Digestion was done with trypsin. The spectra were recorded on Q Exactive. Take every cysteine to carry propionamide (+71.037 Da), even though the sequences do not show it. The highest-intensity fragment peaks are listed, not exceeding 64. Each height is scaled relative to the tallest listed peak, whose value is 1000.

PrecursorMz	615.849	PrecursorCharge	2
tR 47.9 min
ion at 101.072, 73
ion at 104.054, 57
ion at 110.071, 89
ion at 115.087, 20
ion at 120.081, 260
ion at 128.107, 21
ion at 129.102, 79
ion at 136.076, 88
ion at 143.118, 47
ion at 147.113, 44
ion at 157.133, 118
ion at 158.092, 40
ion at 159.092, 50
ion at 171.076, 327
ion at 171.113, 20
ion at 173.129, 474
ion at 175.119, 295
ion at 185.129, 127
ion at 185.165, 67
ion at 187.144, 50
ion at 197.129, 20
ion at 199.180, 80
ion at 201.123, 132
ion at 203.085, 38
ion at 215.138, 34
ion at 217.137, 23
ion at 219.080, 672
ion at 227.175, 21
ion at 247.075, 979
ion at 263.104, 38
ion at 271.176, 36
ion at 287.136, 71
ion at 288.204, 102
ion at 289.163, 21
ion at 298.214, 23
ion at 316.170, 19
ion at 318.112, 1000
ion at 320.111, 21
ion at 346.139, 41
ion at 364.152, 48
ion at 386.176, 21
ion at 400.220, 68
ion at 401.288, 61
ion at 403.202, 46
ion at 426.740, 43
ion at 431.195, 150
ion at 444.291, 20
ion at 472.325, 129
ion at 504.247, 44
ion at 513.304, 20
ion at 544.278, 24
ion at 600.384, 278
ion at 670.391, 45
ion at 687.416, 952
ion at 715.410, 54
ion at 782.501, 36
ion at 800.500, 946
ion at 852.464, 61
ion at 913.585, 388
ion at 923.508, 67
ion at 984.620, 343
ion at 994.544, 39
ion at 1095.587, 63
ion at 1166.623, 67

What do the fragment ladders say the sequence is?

Since the precursor at m/z 615.849 has charge 2+, its neutral mass is 1229.683 Da.

In the y series, reading runs from the C-terminus and begins at water plus a proton (19.018):
y1 175.119: +156.101 = R
y2 288.204: +113.085 = L/I
y3 401.288: +113.084 = L/I
y4 472.325: +71.037 = A
y5 600.384: +128.059 = Q
y6 687.416: +87.032 = S
y7 800.500: +113.084 = L/I
y8 913.585: +113.085 = L/I
y9 984.620: +71.035 = A
Going from the last y ion to the whole peptide (MH+): 246.07 = a gap (could be D + M, in either order)

The b ions, taken from the N-terminus, build up from a proton (1.007):
b2 247.075: +246.068 = a gap (could be D + M, in either order)
b3 318.112: +71.037 = A
b4 431.195: +113.083 = L/I
b5 544.278: +113.083 = L/I

Putting the steps together: [246.068 Da]ALLSQALLR. This is not a full sequence. I and L are not distinguished.

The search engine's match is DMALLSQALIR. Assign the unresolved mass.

- DM: calculated 246.067, observed 246.068
Calculated mass 1229.680 Da; observed 1229.683 Da.

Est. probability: 99%
Interpreted peaks: 101.072 is imm Q; 104.054 is imm M; 157.133 is internal-AL-CO; 158.092 is y1-NH3; 173.129 is internal-LS-CO; 175.119 is y1; 185.129 is internal-AL; 199.180 is internal-LL-CO; 201.123 is internal-LS; 203.085 is internal-MA; 219.080 is a2; 227.175 is internal-LL; 247.075 is b2; 271.176 is y2-NH3; 287.136 is internal-SQA; 288.204 is y2; 298.214 is internal-ALL; 316.170 is internal-MAL; 318.112 is b3; 400.220 is internal-LSQA; 401.288 is y3; 403.202 is a4; 431.195 is b4; 472.325 is y4; 544.278 is b5; 600.384 is y5; 670.391 is y6-NH3; 687.416 is y6; 800.500 is y7; 913.585 is y8; 984.620 is y9